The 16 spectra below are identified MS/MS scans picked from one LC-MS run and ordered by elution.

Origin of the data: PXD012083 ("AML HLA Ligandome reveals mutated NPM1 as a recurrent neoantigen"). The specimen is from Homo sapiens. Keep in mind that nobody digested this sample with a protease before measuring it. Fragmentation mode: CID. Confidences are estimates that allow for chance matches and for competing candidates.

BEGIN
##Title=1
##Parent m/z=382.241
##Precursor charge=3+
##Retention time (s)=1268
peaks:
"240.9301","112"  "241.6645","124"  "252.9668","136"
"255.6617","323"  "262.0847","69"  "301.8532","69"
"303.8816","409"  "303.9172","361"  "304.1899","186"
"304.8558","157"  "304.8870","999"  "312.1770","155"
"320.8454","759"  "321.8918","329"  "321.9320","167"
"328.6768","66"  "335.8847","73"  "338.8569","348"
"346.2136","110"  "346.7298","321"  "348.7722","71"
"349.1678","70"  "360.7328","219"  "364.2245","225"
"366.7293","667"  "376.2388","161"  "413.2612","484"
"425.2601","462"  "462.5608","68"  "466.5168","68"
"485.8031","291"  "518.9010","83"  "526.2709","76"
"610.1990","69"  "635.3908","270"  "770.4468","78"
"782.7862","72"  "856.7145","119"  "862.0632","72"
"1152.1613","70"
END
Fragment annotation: b4^2+ (255.6617), b5^2+ (304.1899), y2 (312.1770), b6^2+ (360.7328), y6^2+ (366.7293), precursor-18^3+ (376.2388), b3 (413.2612), y3 (425.2601), b8^2+ (485.8031), y5 (635.3908)
Rank 1: RQKPPIIHR
Probability: 99%
Next best: none found
Molecular formula: C51H89N19O11
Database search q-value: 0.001
Measured neutral mass: 1143.701 Da
Stretches of unproven order: R1-K3

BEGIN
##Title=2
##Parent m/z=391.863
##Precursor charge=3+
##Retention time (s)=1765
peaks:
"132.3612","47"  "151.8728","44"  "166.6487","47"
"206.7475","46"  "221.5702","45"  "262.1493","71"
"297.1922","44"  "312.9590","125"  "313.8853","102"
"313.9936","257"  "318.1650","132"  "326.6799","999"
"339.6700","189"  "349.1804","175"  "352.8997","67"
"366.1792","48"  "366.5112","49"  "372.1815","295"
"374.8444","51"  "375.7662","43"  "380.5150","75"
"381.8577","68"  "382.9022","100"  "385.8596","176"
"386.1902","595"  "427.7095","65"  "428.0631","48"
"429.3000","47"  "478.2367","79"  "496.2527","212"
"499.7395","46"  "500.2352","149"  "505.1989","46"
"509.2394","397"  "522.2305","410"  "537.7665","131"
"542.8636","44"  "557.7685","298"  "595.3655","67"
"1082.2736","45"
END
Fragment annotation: y2 (262.1493), y5-17^2+ (318.1650), y5^2+ (326.6799), b5^2+ (339.6700), y3 (349.1804), precursor-18^3+ (385.8596), precursor-17^3+ (386.1902), y7^2+ (427.7095), y4-18 (478.2367), y4 (496.2527), b8^2+ (500.2352), b4-17 (505.1989), y8^2+ (509.2394), b4 (522.2305)
Rank 1: RYSDRFSSR
Probability: 99%
Next best: none found
Molecular formula: C49H76N18O16
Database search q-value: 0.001
Measured neutral mass: 1172.567 Da
Stretches of unproven order: S3-D4

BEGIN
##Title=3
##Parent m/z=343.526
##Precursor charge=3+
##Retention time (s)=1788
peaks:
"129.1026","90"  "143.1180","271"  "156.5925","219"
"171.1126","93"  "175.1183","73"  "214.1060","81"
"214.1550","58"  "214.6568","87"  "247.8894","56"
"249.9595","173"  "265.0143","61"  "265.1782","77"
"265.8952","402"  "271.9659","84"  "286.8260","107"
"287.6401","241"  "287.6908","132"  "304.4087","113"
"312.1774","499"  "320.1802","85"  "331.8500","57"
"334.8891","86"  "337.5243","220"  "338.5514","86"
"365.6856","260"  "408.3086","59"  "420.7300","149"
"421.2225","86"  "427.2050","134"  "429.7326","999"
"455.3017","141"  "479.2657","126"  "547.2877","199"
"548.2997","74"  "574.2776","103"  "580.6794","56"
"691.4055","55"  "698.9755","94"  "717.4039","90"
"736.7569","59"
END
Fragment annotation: a2 (143.1180), y2^2+ (156.5925), b2 (171.1126), y1 (175.1183), y3^2+ (214.1060), y7^3+ (286.8260), y4^2+ (287.6401), y2 (312.1774), precursor-18^3+ (337.5243), y6^2+ (365.6856), y7-18^2+ (420.7300), y7-17^2+ (421.2225), y3 (427.2050), y7^2+ (429.7326), b5 (455.3017), y8^2+ (479.2657), y4 (574.2776)
Rank 1: AVKGVFDHR
Probability: 99%
Next best: none found
Molecular formula: C46H73N15O12
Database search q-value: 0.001
Measured neutral mass: 1027.556 Da
Stretches of unproven order: G4-V5

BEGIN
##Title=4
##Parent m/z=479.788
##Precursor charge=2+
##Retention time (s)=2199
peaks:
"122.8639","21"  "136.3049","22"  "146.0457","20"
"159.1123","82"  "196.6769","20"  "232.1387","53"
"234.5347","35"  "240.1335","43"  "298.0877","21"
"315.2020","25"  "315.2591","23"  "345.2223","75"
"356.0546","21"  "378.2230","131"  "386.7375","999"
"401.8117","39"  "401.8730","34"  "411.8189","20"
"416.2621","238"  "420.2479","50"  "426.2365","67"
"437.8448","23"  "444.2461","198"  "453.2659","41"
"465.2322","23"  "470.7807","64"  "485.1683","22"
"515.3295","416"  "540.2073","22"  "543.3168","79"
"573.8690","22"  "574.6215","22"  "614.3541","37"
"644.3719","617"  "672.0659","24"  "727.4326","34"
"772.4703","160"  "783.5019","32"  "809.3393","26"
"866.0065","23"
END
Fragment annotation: a2 (159.1123), y2 (232.1387), b3 (315.2020), y3 (345.2223), y7-17^2+ (378.2230), y7^2+ (386.7375), y4 (416.2621), b4-18 (426.2365), b4 (444.2461), precursor-18^2+ (470.7807), y5 (515.3295), b5 (543.3168), b6 (614.3541), y6 (644.3719), b7 (727.4326), y7 (772.4703)
Rank 1: SVKEVALGR
Probability: 99%
Next best: none found
Molecular formula: C41H75N13O13
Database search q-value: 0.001
Measured neutral mass: 957.561 Da
Stretches of unproven order: S1-V2, G8-R9

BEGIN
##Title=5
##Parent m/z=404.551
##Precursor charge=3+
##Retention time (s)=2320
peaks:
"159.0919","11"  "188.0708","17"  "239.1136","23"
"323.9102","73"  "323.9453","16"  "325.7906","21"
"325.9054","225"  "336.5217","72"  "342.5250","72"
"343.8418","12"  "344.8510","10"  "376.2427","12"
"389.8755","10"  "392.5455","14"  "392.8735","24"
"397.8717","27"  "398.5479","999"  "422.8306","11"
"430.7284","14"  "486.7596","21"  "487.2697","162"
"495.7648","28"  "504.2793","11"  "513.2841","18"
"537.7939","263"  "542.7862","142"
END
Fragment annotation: Imm-W (159.0919), b2 (239.1136), precursor-18^3+ (398.5479), y8^2+ (430.7284), y9^2+ (487.2697), b10-17^2+ (495.7648), b10^2+ (504.2793), y10^2+ (537.7939)
Rank 1: HTIGGSRRAAW
Probability: 90%
Next best: none found
Molecular formula: C52H82N20O14
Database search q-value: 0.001
Measured neutral mass: 1210.631 Da
Stretches of unproven order: G4-A10

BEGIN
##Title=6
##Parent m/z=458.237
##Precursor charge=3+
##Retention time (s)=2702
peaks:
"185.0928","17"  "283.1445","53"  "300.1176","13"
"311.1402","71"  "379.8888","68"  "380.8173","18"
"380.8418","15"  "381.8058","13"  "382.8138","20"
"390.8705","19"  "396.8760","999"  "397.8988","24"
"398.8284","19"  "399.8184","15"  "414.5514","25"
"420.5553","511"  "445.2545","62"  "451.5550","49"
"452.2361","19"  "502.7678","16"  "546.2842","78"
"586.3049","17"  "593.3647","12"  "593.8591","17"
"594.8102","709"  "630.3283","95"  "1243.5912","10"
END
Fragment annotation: b2 (185.0928), int. PSD (300.1176), y10^3+ (396.8760), y11^3+ (420.5553), y7^2+ (445.2545), precursor-18^3+ (452.2361), y8^2+ (502.7678), y9^2+ (546.2842), y10^2+ (594.8102), y11^2+ (630.3283)
Rank 1: (+42.01)-AAPSDGFKPRER
Probability: 90%
Next best: none found
Molecular formula: C59H93N19O19
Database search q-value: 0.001
Measured neutral mass: 1371.689 Da
Stretches of unproven order: G6-R12

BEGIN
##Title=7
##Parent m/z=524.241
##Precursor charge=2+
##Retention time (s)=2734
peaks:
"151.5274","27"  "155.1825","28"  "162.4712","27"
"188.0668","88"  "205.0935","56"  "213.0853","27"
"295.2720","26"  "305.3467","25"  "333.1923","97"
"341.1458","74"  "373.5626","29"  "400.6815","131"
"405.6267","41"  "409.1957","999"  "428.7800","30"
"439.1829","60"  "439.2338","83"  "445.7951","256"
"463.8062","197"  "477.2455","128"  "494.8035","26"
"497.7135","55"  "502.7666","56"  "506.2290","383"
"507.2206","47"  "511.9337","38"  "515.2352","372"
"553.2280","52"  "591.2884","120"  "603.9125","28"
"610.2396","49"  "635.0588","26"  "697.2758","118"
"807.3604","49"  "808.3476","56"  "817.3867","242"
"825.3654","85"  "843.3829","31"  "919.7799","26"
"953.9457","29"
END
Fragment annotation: b2-18 (213.0853), y2 (333.1923), int. PEN (341.1458), y7-17^2+ (400.6815), y7^2+ (409.1957), b4-18 (439.1829), y4 (477.2455), precursor-18^2+ (515.2352), b5-18 (553.2280), y5 (591.2884), b7-18 (697.2758), y7 (817.3867), b8 (843.3829)
Rank 1: ETPENGSKW
Probability: 99%
Next best: none found
Molecular formula: C45H66N12O17
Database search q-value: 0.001
Measured neutral mass: 1046.467 Da
Stretches of unproven order: E1-T2, P3-E4, G6-S7

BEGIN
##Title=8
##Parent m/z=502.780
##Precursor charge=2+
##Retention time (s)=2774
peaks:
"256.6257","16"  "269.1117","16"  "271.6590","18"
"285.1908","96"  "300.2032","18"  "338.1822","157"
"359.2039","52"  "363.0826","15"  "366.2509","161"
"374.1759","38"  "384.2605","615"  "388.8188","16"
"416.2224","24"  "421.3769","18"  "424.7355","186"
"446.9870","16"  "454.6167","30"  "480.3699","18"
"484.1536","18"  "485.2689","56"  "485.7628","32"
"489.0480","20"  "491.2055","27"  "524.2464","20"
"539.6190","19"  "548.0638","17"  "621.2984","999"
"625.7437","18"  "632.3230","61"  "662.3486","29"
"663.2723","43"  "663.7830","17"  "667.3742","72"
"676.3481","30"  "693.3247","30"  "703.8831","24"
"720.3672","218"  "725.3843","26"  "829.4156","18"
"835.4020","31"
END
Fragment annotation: b3 (285.1908), y2 (338.1822), b4-18 (366.2509), b4 (384.2605), y7-17^2+ (416.2224), y7^2+ (424.7355), y4 (524.2464), y5 (621.2984), b7 (667.3742), y6 (720.3672)
Rank 1: GVKVPGEYR
Probability: 99%
Next best: none found
Molecular formula: C45H73N13O13
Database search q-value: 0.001
Measured neutral mass: 1003.545 Da
Stretches of unproven order: G1-V2, G6-E7, Y8-R9

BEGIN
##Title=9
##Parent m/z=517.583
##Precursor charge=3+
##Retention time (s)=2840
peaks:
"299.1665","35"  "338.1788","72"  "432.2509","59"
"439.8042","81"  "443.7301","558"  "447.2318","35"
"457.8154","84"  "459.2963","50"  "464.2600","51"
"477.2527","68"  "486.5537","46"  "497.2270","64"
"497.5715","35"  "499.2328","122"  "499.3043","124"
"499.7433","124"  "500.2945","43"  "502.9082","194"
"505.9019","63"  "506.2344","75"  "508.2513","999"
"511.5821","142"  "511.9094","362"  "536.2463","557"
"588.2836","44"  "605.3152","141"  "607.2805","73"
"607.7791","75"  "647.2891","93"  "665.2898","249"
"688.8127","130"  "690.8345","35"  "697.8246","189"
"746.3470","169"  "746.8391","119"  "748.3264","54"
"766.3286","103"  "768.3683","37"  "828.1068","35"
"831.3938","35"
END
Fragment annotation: y2 (338.1788), y6^2+ (443.7301), y3-17 (477.2527), y7-17^2+ (499.7433), y7^2+ (508.2513), precursor-18^3+ (511.5821), precursor-17^3+ (511.9094), b4 (536.2463), y4-17 (605.3152), b9^2+ (607.2805), b9^2+ isotope (607.7791), y9^2+ (647.2891), b5 (665.2898), b10^2+ (688.8127), y10^2+ (697.8246), b6-18 (748.3264), b6 (766.3286), y5-17 (768.3683)
Rank 1: RTYDETYQRYR
Probability: 99%
Next best: none found
Molecular formula: C67H99N21O22
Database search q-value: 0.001
Measured neutral mass: 1549.727 Da
Stretches of unproven order: Y3-D4, Y7-R9

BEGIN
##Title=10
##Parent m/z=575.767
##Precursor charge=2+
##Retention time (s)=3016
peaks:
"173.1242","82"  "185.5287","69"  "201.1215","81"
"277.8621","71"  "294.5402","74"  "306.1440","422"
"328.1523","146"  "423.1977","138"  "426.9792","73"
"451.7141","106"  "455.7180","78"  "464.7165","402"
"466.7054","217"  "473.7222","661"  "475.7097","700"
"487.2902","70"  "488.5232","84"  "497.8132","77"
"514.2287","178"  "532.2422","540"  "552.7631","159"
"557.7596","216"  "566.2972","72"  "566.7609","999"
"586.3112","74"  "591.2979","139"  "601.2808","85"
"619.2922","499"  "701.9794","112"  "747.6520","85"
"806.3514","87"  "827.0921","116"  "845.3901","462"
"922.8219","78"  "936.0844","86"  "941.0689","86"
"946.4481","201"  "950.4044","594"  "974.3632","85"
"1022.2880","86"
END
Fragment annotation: b2 (201.1215), y2 (306.1440), int. PET (328.1523), b8^2+ (423.1977), b9-18^2+ (464.7165), y8-18^2+ (466.7054), b9^2+ (473.7222), y8^2+ (475.7097), y4-18 (514.2287), y4 (532.2422), precursor-18^2+ (566.7609), a6 (591.2979), b6-18 (601.2808), b6 (619.2922), y6 (806.3514), b8 (845.3901), b9 (946.4481), y8 (950.4044)
Rank 1: SISGHHPETW
Probability: 99%
Next best: none found
Molecular formula: C51H71N15O16
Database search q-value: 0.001
Measured neutral mass: 1149.519 Da
Stretches of unproven order: S1-I2, S3-G4, P7-E8

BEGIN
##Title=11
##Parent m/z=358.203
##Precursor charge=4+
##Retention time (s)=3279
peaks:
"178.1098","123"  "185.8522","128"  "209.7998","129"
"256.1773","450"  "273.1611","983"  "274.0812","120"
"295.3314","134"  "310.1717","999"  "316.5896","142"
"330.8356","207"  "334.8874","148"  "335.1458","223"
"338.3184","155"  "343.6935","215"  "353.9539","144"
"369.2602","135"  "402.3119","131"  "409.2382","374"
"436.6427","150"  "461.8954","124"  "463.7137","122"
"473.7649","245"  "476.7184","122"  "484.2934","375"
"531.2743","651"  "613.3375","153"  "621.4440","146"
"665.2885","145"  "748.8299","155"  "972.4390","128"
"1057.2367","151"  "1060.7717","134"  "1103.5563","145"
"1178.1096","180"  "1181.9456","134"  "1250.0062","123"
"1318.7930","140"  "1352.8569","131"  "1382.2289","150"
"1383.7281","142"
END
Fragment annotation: b2 (256.1773), y6^3+ (273.1611), b3 (369.2602), y6^2+ (409.2382), y7^2+ (473.7649), b4 (484.2934), y8^2+ (531.2743), b5 (613.3375)
Rank 1: RVIDEAKKWER
Probability: 90%
Next best: none found
Molecular formula: C63H104N20O18
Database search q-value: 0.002
Measured neutral mass: 1428.783 Da
Stretches of unproven order: R1-V2, A6-R11

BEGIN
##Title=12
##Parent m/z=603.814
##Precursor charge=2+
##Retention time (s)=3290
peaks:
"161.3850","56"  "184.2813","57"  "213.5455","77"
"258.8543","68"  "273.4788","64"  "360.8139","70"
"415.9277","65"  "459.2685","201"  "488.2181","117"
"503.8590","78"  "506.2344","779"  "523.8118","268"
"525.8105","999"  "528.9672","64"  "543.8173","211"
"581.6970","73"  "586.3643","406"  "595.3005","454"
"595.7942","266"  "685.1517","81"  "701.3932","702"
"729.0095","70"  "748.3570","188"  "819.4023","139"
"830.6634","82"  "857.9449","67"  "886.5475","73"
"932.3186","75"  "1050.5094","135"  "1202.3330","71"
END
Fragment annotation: y4 (459.2685), b4-18 (488.2181), b4 (506.2344), precursor-17^2+ (595.3005), y6 (701.3932), b6 (748.3570), b7 (819.4023), y9 (1050.5094)
Rank 1: RYADLEAVNR
Probability: 90%
Next best: none found
Molecular formula: C51H83N17O17
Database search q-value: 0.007
Measured neutral mass: 1205.613 Da
Stretches of unproven order: Y2-D4, L5-E6, V8-R10

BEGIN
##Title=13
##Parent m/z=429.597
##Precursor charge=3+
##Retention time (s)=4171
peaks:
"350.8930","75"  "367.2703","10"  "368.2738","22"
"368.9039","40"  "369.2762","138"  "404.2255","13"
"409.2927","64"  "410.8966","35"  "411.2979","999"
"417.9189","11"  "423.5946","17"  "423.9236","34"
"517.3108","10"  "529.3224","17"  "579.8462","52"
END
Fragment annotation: y3 (404.2255), precursor-18^3+ (423.5946), precursor-17^3+ (423.9236), y4 (517.3108), y9^2+ (529.3224), y10^2+ (579.8462)
Rank 1: KTLLDKALTQR
Probability: 90%
Next best: none found
Molecular formula: C56H103N17O17
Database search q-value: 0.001
Measured neutral mass: 1285.769 Da
Stretches of unproven order: L3-A7, T9-R11

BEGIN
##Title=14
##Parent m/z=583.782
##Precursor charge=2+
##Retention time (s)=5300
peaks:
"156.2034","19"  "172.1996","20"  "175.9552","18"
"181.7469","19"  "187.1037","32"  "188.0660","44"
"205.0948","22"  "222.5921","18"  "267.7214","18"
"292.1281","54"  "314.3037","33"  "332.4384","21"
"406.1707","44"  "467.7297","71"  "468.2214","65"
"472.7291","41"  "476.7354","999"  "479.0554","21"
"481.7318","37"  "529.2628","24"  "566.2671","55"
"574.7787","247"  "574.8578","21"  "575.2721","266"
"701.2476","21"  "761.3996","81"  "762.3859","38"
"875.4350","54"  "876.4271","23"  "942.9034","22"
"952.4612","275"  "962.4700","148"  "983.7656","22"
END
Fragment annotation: y1 (205.0948), y2 (292.1281), y3 (406.1707), y8-18^2+ (467.7297), y8-17^2+ (468.2214), b9-18^2+ (472.7291), y8^2+ (476.7354), b9^2+ (481.7318), precursor-18^2+ (574.7787), precursor-17^2+ (575.2721), b7 (761.3996), b8 (875.4350), y8 (952.4612), b9 (962.4700)
Rank 1: DVPAHLQNSW
Probability: 90%
Next best: none found
Molecular formula: C52H75N15O16
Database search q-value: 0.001
Measured neutral mass: 1165.549 Da
Stretches of unproven order: D1-V2, P3-Q7

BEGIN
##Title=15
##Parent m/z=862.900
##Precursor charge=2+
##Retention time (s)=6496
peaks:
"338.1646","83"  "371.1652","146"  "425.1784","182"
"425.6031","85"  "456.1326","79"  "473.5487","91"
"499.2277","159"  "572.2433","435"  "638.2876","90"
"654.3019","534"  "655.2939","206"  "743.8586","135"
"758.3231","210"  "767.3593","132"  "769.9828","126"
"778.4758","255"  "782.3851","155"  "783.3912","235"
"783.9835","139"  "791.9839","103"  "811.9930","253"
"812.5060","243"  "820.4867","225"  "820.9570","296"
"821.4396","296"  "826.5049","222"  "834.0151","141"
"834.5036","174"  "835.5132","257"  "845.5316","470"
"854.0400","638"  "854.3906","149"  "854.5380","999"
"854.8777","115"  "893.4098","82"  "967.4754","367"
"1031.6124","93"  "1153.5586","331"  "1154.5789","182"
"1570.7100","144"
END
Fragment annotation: y3 (371.1652), b4 (425.1784), int. PWSQ (499.2277), b5 (572.2433), y5 (654.3019), b6 (758.3231), y6 (782.3851), precursor-17^2+ (854.3906), y7-17 (893.4098), y8 (967.4754), y9 (1153.5586)
Rank 1: (-17.03)-QQGQFWGQKPWSQH
Probability: 90%
Next best: none found
Molecular formula: C80H105N23O21
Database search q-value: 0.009
Measured neutral mass: 1723.785 Da
Stretches of unproven order: Q1-Q4, G7-Q8, P10-W11, S12-H14

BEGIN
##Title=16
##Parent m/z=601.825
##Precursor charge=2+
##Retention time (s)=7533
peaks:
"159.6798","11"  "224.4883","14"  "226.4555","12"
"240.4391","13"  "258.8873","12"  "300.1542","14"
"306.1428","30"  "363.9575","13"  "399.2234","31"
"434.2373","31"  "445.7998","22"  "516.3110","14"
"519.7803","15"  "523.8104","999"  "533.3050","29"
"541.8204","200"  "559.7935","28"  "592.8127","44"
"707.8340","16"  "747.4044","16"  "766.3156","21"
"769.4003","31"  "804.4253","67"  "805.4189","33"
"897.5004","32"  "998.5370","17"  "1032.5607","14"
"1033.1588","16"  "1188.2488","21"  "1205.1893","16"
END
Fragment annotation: b3 (300.1542), y2 (306.1428), b4 (399.2234), y3 (434.2373), y4 (533.3050), precursor-18^2+ (592.8127), y6 (747.4044), b8 (769.4003), y7 (804.4253), b9 (897.5004), b10 (998.5370)
Rank 1: DLAVGDVVKTW
Probability: 99%
Next best: none found
Molecular formula: C55H87N13O17
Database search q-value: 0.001
Measured neutral mass: 1201.635 Da
Stretches of unproven order: D1-A3, D6-V7